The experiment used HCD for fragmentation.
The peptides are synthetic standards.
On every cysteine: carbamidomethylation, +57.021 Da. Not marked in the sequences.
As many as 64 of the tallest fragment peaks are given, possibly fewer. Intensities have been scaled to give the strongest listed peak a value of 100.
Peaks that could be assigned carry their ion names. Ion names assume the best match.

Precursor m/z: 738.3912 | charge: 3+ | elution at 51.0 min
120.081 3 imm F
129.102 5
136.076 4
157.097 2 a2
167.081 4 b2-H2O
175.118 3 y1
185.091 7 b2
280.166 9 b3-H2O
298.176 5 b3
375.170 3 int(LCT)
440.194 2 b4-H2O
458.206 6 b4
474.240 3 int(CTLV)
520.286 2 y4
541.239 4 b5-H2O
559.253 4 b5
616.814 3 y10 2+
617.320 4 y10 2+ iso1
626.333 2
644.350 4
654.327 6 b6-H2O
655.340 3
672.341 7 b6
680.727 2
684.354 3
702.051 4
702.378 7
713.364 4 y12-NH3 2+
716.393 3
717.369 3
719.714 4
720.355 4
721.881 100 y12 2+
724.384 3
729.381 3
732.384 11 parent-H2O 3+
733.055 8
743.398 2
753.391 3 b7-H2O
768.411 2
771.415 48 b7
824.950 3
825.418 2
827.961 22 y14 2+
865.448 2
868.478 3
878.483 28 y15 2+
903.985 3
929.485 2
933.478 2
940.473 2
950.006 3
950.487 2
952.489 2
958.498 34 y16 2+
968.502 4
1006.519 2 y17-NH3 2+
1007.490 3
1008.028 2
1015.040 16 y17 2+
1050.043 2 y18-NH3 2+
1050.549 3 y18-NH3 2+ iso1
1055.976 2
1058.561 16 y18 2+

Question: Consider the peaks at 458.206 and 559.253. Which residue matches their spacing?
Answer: A gap of 101.047 fits threonine (T), residue mass 101.048.

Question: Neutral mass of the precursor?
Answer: 2212.152 Da, which is the difference m/z − 1.00728 multiplied by 3.

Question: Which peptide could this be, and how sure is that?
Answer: PSLCTLVPLGPECLRPFTR (prob. 99%)

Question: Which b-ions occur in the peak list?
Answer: b2, b3, b4, b5, b6 and b7.

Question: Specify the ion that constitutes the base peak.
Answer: m/z 721.881, ion y12 2+, the last 12 residues (PLGPECLRPFTR), charge 2+.

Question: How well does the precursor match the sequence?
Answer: Using the theoretical m/z of 738.3905, one obtains an error of +1.0 ppm.